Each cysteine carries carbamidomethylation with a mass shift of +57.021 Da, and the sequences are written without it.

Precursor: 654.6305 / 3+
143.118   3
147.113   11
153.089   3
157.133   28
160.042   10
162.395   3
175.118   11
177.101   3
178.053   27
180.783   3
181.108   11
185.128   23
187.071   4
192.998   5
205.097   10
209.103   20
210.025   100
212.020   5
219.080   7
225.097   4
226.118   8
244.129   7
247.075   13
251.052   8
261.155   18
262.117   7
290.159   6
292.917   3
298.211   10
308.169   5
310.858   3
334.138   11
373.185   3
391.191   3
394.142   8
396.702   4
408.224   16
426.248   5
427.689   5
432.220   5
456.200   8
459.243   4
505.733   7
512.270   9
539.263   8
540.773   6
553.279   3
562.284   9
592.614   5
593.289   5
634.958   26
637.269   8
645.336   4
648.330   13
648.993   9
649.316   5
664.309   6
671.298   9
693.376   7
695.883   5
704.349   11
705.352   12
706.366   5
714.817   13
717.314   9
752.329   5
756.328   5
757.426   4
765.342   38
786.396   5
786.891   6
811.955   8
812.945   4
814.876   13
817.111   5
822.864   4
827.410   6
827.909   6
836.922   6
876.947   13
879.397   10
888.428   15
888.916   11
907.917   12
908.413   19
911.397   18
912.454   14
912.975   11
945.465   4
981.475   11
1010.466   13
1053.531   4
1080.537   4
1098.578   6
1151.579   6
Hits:
* FGEVTSASNCTDFQSRR (99%)
Mods: only the fixed ones
Chemical formula: C80H124N26O30S
Monoisotopic mass: 1960.8697 Da
Error: -0.0 ppm
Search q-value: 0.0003
Protein match: Serine--tRNA ligase, mitochondrial (SARS2, Q9NP81)
Stretches of unproven order: A7-D12, F13-R16
Fragment annotation: 175.118 [y1], 177.101 [a2], 205.097 [b2], 334.138 [b3], 671.298 [y11^2], 693.376 [y5], 714.817 [y12^2], 756.328 [y13-H2O^2], 765.342 [y13^2], 814.876 [y14^2], 879.397 [y15^2], 907.917 [y16^2], 908.413 [y16^2+i]

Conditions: Organisms in this study: Homo sapiens and Mus musculus. Digested with trypsin. The mass spectrometer was Q Exactive.